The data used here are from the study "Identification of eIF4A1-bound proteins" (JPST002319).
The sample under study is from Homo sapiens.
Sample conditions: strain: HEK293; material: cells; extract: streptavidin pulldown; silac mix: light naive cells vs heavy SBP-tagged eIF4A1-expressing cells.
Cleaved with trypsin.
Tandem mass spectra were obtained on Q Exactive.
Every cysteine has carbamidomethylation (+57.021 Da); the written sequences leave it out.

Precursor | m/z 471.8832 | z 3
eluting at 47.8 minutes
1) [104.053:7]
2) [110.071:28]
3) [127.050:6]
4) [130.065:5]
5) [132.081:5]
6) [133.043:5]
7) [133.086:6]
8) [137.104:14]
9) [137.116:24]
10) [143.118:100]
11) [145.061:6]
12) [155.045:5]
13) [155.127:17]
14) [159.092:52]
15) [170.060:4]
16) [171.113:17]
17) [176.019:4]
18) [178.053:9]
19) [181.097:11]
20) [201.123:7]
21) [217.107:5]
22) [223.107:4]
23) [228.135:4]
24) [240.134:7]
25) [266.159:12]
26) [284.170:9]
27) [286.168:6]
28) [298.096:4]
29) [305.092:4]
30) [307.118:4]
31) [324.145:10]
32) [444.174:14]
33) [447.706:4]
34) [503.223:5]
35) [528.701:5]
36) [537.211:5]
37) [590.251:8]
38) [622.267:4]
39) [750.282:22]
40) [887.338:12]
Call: AVGIWHCGSCMK[+8.0142]
Confidence in the match: secure, 99%
Mods: a heavy SILAC label on K12; Elemental formula: C53[13C]6H92N16[15N]2O16S3; Monoisotopic mass: 1412.6243 Da; Precursor mass error: +2.5 ppm; Share of listed intensity explained: 75%; Cleavages seen: 8 of 11
Peak annotations: 104.053: imm M; 110.071: imm H; 127.050: internal GS-H2O; 133.043: imm C(cam); 137.116: y1-H2O; 143.118: a2; 145.061: internal GS; 155.127: y1; 159.092: imm W; 171.113: b2; 228.135: b3; 286.168: y2; 298.096: internal HC; 305.092: internal CGS; 324.145: internal WH; 444.174: y7^2; 528.701: y8-NH3^2; 537.211: y8^2; 590.251: y5; 622.267: y10^2; 750.282: y6; 887.338: y7